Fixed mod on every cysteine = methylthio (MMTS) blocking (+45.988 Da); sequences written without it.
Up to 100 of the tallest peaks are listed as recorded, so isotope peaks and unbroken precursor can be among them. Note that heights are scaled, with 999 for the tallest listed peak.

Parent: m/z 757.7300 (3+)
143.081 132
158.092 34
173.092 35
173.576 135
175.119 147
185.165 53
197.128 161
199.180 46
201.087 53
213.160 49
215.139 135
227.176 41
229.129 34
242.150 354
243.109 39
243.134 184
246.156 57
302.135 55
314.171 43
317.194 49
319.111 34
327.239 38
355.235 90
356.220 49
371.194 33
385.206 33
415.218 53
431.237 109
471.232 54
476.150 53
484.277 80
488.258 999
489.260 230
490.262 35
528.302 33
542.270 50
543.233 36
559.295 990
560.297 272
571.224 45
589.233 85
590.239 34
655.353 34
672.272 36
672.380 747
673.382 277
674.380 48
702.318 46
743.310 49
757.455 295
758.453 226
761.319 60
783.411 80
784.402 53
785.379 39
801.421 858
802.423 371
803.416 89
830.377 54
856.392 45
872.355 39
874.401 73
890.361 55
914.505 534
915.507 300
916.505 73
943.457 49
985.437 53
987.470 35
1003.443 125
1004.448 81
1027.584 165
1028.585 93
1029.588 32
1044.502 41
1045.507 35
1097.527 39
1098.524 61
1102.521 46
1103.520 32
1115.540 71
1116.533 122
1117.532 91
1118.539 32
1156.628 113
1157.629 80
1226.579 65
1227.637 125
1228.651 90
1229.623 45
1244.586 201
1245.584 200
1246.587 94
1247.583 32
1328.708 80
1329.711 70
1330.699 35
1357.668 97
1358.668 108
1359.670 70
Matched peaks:
- 158.092: y1-NH3
- 175.119: y1
- 302.135: b5++
- 914.505: y7
- 915.507: y7 isotope
- 916.505: y7 2nd isotope
- 1027.584: y8
- 1028.585: y8 isotope
- 1029.588: y8 2nd isotope
- 1097.527: b10-H2O
- 1098.524: b10-NH3
- 1115.540: b10
- 1156.628: y9
- 1157.629: y9 isotope
- 1226.579: b11-H2O
- 1244.586: b11
- 1245.584: b11 isotope
- 1246.587: b11 2nd isotope
- 1247.583: b11 3rd isotope
- 1357.668: b12
- 1358.668: b12 isotope
- 1359.670: b12 2nd isotope
Leading candidate: DLCKPNSLVVEIPPFRNQR
Probability: 0.90
Modifications: only the fixed ones
Source protein: Nuclear factor of activated T-cells, cytoplasmic 1 (Nfatc1, O88942)
Protein positions: 650-668
Organism: Mus musculus
Observed mass: 2270.168 Da

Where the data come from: The sample was obtained from Mus musculus. Sample details: material: lacrimal gland; strain: NOR/LtJ (NOD-derived); health: Sjögren's disease model (dry eye); time: 38 weeks of age; extract: urea lysate, S-Trap tryptic digest. The proteins underwent trypsin digestion. The mass spectrometer used was Orbitrap Fusion ETD, with HCD as the fragmentation method.